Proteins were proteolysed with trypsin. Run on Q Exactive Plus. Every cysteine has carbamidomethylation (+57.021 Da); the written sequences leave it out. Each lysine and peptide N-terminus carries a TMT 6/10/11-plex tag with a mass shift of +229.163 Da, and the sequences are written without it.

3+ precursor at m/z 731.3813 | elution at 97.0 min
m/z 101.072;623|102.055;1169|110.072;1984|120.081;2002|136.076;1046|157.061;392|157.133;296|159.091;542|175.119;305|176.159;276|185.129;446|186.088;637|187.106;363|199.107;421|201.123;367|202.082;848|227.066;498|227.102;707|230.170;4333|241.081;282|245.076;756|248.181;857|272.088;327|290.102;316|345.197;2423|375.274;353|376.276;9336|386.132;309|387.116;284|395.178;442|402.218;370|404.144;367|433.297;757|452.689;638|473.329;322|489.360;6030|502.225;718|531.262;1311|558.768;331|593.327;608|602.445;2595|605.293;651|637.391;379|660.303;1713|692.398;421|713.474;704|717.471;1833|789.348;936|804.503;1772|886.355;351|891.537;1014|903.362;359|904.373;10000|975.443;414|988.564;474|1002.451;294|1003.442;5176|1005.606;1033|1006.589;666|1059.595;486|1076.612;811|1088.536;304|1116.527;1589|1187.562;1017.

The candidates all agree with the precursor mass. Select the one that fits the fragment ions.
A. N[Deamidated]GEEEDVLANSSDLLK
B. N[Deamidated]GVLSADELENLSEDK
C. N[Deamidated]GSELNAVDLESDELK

Answer: A

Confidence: 0.99
Fragment ions: E immonium at 102.055 | int LA-CO at 157.133 | int LA at 185.129 | int AN at 186.088 | int NS at 202.082 | int ED-H2O at 227.066 | intact tag at 230.170 | int ED at 245.076 | b1 at 345.197 | y1 at 376.276 | b2 at 402.218 | int NSSD at 404.144 | y2 at 489.360 | b3 at 531.262 | y3 at 602.445 | b4 at 660.303 | y4 at 717.471 | b5 at 789.348 | y5 at 804.503 | b6-H2O at 886.355 | y6 at 891.537 | b6 at 904.373 | a7 at 975.443 | b7 at 1003.442 | y8-NH3 at 1059.595 | y8 at 1076.612 | a8 at 1088.536 | b8 at 1116.527 | b9 at 1187.562